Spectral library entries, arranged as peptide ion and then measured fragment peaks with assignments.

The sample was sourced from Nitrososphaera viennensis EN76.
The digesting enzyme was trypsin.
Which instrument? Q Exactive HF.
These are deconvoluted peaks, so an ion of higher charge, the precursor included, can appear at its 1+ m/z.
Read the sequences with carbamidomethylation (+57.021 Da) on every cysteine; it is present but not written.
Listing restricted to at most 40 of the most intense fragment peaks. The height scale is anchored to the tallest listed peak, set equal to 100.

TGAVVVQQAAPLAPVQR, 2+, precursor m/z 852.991
129.102	4	?
158.964	9	?
159.076	4	b2
175.119	9	y1
190.053	3	?
228.134	5	int(VQ)
230.113	26	b3
301.187	15	a4
303.177	3	y2
311.170	4	b4-H2O
327.203	5	int(VVQ)
329.182	37	b4
383.228	7	?
399.199	3	int(QQAA)
400.256	11	a5
410.239	7	b5-H2O
426.270	4	int(VVVQ)
428.251	35	b5
482.269	4	y4-NH3
499.297	34	y4
502.262	3	?
509.308	5	b6-H2O
526.299	3	?
527.318	9	b6
570.335	12	y5
780.472	100	y7
826.449	3	?
832.366	3	?
843.395	3	?
855.295	3	?
922.546	43	y9
925.513	3	b10
1033.581	4	y10-NH3
1050.603	40	y10
1161.632	7	y11-NH3
1178.664	62	y11
1277.732	45	y12
1376.813	10	?
1377.796	6	?
1704.712	10	?
Confidence: almost certain

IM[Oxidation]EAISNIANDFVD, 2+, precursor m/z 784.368
120.081	100	F immonium
129.103	8	?
158.964	35	?
180.102	20	?
186.087	13	int(AN)
211.181	11	?
219.149	12	?
228.134	17	int(NI)
230.077	13	int(ND)
233.113	31	y2
241.006	22	?
261.126	21	b2
263.102	13	int(DF)
301.114	43	int(AND)
303.856	14	?
310.212	9	?
315.167	12	int(ISN)
338.207	9	?
348.122	14	int(M[Oxidation]EA)
376.979	15	?
380.871	16	?
390.169	26	b3
424.255	16	?
444.729	22	?
452.248	9	?
461.207	58	b4
488.253	68	?
523.289	64	?
574.290	39	b5
594.783	13	?
660.336	9	?
677.362	10	?
726.845	8	?
757.357	9	b7-H2O
773.419	10	?
775.362	50	b7
871.425	13	b8-NH3
888.449	33	b8
959.465	9	?
1188.555	20	b11
Confidence: almost certain

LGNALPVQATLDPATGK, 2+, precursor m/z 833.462
158.964	69	?
169.134	3	?
239.095	4	?
243.108	13	int(GNA)
285.155	17	b3
288.119	2	?
299.060	6	?
299.170	3	int(NAL)
307.143	4	?
311.171	13	?
325.186	6	int(PVQ)
328.197	16	a4
339.166	15	b4-NH3
353.218	4	?
355.068	10	?
356.192	32	b4
396.224	5	int(NALP)
415.255	4	?
420.226	3	?
424.255	23	?
441.281	16	a5
452.249	11	b5-NH3
455.261	2	y5-H2O
469.276	12	b5
473.271	47	y5
497.273	3	int(PVQAT)
560.871	5	?
588.298	9	y6
599.326	6	y12++
701.379	3	y7
725.381	21	?
802.430	9	y8
873.465	11	y9
984.492	3	y10-NH3
1001.524	8	y10
1100.593	4	y11
1179.628	5	y12-H2O
1197.646	100	y12
1198.505	3	?
1310.731	8	y13
Confidence: almost certain

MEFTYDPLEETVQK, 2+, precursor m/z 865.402
120.081	14	F immonium
136.076	11	Y immonium
147.113	6	y1
158.964	39	?
176.107	6	?
188.074	7	?
209.838	14	?
221.128	13	int(FT-CO)
231.114	5	int(FT-H2O)
233.095	24	a2
249.123	18	int(FT)
258.145	7	y2-NH3
261.090	73	b2
275.171	5	y2
340.188	5	int(PLE)
374.240	5	y3
380.145	6	int(TYD)
408.159	11	b3
469.230	7	int(PLEE)
472.256	6	y8++
475.288	18	y4
491.196	7	b4-H2O
509.205	9	b4
604.331	9	y5
667.290	5	?
733.370	6	y6
797.401	5	?
824.937	6	?
834.936	6	?
843.929	6	?
943.509	100	y8
1058.541	43	y9
1221.600	37	y10
1322.645	23	y11
1469.696	5	?
1622.837	16	?
1649.853	15	?
1666.875	59	?
1712.866	10	?
1730.875	53	?
Confidence: almost certain